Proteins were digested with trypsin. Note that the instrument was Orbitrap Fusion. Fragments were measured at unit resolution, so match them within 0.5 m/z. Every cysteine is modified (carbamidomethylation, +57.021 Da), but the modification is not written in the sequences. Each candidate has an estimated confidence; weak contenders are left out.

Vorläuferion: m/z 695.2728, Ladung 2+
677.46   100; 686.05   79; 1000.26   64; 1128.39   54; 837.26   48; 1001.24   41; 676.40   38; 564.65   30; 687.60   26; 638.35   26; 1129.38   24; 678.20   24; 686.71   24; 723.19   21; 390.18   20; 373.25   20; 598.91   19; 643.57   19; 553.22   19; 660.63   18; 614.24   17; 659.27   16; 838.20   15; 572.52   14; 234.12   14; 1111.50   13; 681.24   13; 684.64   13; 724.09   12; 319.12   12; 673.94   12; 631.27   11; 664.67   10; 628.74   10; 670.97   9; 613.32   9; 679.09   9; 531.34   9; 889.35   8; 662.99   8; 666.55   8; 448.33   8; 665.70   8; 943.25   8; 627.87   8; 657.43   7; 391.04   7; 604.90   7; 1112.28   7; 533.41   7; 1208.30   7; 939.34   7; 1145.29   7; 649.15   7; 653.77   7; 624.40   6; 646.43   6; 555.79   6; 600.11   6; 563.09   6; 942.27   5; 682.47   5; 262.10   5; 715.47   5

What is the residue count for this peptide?
Length: 11 residues.

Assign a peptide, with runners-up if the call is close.
NFQYNCDEGDK [firm, 99%]

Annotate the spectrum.
319.12 = y3 | 448.33 = y4 | 563.09 = y5 | 723.19 = y6 | 837.26 = y7 | 1000.26 = y8 | 1128.39 = y9 | 564.65 = y9^2 | 638.35 = y10^2 | 390.18 = b3 | 553.22 = b4 | 942.27 = b7 | 373.25 = b3-NH3 | 649.15 = b5-H2O | 234.12 = a2 | 686.05 = prec-H2O^2 | 391.04 = b3+i | 724.09 = y6+i | 838.20 = y7+i | 1001.24 = y8+i | 1129.38 = y9+i

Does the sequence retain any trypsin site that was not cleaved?
None were missed.

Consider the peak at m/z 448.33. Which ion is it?
m/z 448.33 is identified as y4, representing the last 4 residues (EGDK), charge 1+.

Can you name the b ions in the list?
b3, b4 and b7.